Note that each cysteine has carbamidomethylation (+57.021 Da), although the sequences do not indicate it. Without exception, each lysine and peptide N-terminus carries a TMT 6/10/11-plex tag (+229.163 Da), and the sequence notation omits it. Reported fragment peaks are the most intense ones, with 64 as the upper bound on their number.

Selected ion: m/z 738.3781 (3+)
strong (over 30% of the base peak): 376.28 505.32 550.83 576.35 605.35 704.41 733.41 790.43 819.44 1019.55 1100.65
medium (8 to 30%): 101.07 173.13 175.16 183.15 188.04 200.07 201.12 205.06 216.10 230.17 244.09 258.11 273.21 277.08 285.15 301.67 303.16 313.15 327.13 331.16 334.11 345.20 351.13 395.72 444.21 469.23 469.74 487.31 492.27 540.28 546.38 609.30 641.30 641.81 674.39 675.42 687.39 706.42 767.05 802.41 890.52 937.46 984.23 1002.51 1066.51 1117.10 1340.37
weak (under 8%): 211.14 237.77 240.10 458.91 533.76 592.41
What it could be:
1. DFLQGM[Oxidation]EQSLDQAEK	99%
Calculated monoisotopic mass: 2212.1087 Da; Precursor error: +1.7 ppm; Intensity explained: 64%; Bond coverage: 13 of 14; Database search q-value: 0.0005; Source protein: Uncharacterized protein (DQK91_14095, A0A6P1ZE46); Location: 14-28; Organism: Oceanidesulfovibrio marinus; Residues the ladder does not order: S9-L10
Assigned peaks:
376.28: y_1
505.32: y_2
576.35: y_3
704.41: y_4
819.44: y_5
1019.55: y_7
345.20: b_1
492.27: b_2
605.35: b_3
733.41: b_4
790.43: b_5
937.46: b_6
1066.51: b_7
487.31: y_2-H2O
687.39: y_4-NH3
802.41: y_5-NH3
1002.51: b_7-CH4SO
173.13: internal-SL-CO
201.12: internal-SL
205.06: internal-GM[Oxidation]
216.10: internal-QS
240.10: internal-EQ-H2O
244.09: internal-DQ
258.11: internal-EQ
277.08: internal-M[Oxidation]E
334.11: internal-GM[Oxidation]E
444.21: internal-QSLD
101.07: imm(Q)
230.17: intact tag

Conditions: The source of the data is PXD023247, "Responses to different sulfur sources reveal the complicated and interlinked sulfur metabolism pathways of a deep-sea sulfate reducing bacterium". Organism of origin: Oceanidesulfovibrio marinus. Experimental condition: run type: fraction series; strain: CS1; material: cells. Digestion protease: trypsin. The peptide ions were fragmented by HCD; the mass spectrometer was Q Exactive Plus.